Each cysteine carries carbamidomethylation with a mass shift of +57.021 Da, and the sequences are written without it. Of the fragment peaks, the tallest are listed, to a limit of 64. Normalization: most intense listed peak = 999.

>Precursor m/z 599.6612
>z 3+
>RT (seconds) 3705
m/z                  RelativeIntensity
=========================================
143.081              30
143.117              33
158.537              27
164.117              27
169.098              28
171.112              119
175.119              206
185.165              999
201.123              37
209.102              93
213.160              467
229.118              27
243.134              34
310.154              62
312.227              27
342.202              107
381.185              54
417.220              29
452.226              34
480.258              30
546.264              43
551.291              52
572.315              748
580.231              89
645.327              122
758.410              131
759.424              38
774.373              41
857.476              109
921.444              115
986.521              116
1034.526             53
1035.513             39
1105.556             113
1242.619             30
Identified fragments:
| m/z | ion |
|---|---|
| 175.119 | y1+ |
| 572.315 | y5+ |
| 774.373 | y7+ |
| 921.444 | y8+ |
| 1034.526 | y9+ |
| 1105.556 | y10+ |
| 1242.619 | y11+ |
| 213.160 | b2+ |
| 312.227 | b3+ |
| 185.165 | a2+ |
| 143.081 | internal AA |
| 143.117 | internal VA-CO |
| 169.098 | internal PA |
| 171.112 | internal VA |
| 209.102 | internal HA |
| 381.185 | internal AATH |
Best hit: VIVAATHAIFSDPATQR (99%)
Modifications: none | Calculated monoisotopic mass: 1795.9581 Da | Matched intensity: 73% | Observed mass: 1795.962 Da
Further peaks fit a co-eluting peptide: VLEVLVEQNR (2+), giving b3+ 342.202, y3+ 417.220, y4+ 546.264, y5+ 645.327, y6+ 758.410, y8+ 986.521

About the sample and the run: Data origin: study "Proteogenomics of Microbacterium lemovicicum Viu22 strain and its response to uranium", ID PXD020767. This one is from Microbacterium sp. LEw-1055. Sample conditions: strain: Viu22. Digestion: trypsin. Run on Q Exactive HF.